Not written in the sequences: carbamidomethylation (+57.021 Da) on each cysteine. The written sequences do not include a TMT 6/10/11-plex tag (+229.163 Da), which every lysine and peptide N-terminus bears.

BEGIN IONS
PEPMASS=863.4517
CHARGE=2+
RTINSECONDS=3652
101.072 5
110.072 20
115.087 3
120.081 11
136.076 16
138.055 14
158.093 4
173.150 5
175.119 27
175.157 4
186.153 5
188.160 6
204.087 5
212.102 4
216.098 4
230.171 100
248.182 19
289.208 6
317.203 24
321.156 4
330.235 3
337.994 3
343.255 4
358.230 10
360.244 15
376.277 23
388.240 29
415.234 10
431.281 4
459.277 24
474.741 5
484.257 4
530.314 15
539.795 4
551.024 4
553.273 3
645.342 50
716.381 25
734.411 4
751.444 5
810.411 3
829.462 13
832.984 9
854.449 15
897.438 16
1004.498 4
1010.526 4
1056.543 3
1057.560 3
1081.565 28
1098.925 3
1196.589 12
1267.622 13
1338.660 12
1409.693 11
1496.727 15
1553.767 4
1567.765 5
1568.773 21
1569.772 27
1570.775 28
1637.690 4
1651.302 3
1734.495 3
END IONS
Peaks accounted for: whole tag 230.171, b5+ 645.342, b2+ 388.240, y10+ 1081.565, y1+ 175.119, b6+ 716.381, b3+ 459.277, b1+ 317.203, y8+ 897.438, imm. Y 136.076, prec-H2O++ 854.449, b4+ 530.314, a2+ 360.244, y12+ 1267.622, b7+ 829.462, y13+ 1338.660, y11+ 1196.589, y14+ 1409.693, a1+ 289.208, imm. Q 101.072, a3+ 431.281, y9+ 1010.526, int SQ 216.098, y1-NH3+ 158.093, y2-NH3+ 321.156, y4+ 553.273, y7+ 810.411, b10-H2O+ 1056.543
First choice: SAAADALSSAVSQYR
Conf.: 99%
Modifications: only the fixed ones; Theoretical neutral mass: 1724.8896 Da; Intensity explained: 61%; Backbone bonds with an ion: 10 of 14; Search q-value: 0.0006; Taxon: Oreochromis niloticus; Measured neutral mass: 1724.889 Da

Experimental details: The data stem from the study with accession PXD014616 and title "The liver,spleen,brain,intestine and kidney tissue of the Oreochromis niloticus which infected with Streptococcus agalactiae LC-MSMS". The sample under study is from Oreochromis niloticus niloticus. Sample details: fraction: 5. The proteins had been digested by trypsin. Instrument used: Q Exactive. Fragmentation used: HCD.